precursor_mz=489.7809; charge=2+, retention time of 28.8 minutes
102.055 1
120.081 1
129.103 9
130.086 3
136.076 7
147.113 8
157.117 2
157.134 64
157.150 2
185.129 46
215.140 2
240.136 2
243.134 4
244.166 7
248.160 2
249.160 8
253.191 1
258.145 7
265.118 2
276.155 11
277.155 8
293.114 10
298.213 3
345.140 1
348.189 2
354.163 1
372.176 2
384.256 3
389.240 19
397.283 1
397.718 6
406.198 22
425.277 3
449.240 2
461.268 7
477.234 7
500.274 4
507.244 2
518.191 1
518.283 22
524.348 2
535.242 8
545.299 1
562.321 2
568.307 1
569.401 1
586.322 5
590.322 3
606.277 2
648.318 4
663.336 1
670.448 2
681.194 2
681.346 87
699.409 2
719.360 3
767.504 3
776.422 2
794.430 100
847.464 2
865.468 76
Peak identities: 147.113 y1 +K, 276.155 y2 +E, 389.240 y3 +L, 518.283 y4 +E, 681.346 y5 +Y, 794.430 y6 +I, 397.718 y6++, 865.468 y7 +A, 185.129 b2 +LA, 298.213 b3 +I, 590.322 b5 +YE, 129.103 y1-H2O, 130.086 y1-NH3, 258.145 y2-H2O, 500.274 y4-H2O, 663.336 y5-H2O, 776.422 y6-H2O, 847.464 y7-H2O, 157.134 a2, 562.321 a5, 215.140 EL-CO internal, 243.134 EL internal, 249.160 IY-CO internal, 265.118 YE-CO internal, 277.155 IY internal, 293.114 YE internal, 372.176 ELE internal, 406.198 IYE internal, 477.234 AIYE internal, 535.242 YELE internal, 102.055 E immonium, 136.076 Y immonium
ID: LAIYELEK 99%
Mass error: +4.0 ppm; Backbone bonds with an ion: 7 of 7; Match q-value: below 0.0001; Protein: Leucine--tRNA ligase (leuS, F0RDI9); Species: Cellulophaga lytica

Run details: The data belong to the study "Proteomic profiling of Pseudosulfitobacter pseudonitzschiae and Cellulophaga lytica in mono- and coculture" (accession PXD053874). Species listed for the study: Cellulophaga lytica and Pseudosulfitobacter pseudonitzschiae. Digestion: trypsin. Spectra were acquired by HCD fragmentation; the instrument was Orbitrap Exploris 480.